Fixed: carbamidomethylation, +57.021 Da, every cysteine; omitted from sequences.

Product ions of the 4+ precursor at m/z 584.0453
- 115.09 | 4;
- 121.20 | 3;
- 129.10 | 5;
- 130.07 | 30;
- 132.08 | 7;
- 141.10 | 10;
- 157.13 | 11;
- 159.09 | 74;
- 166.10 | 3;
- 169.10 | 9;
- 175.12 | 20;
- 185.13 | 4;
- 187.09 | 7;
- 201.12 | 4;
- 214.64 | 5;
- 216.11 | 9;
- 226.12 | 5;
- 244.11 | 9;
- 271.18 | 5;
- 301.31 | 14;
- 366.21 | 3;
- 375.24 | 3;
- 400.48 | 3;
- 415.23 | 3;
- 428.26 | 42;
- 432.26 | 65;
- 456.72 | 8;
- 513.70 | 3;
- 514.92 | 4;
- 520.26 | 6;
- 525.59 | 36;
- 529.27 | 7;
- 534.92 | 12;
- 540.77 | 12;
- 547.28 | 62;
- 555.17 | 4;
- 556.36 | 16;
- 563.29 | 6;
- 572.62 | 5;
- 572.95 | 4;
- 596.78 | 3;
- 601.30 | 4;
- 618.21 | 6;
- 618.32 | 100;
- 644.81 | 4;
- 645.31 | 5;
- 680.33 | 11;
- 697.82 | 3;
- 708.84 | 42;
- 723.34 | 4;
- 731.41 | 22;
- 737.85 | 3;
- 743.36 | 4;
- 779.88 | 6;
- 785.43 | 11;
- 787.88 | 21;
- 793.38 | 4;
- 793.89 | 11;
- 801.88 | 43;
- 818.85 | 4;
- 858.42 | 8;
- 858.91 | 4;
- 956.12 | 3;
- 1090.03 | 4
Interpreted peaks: y1 (175.12) | b2 (201.12) | y7 2+ (366.21) | y4-NH3 (415.23) | y4 (432.26) | b13 3+ (534.92) | b14 3+ (572.62) | y6-NH3 (601.30) | y6 (618.32) | b11 2+ (708.84) | y7 (731.41) | b13-NH3 2+ (793.38) | b13 2+ (801.88) | b14 2+ (858.42)
Candidates:
1. LSEDLYHRCLQ[+0.9840]SVLEGLGSR, tentative, 45%

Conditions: Species sampled: Homo sapiens. The sample: material: articular cartilage; clinical group: normal (Collins grade 0-1); treatment: no treatment; time: 21 days culture; medium: low-glucose phenol red-free DMEM. The sample was digested using trypsin. For these measurements the instrument was Q Exactive HF-X and fragmentation was done by HCD.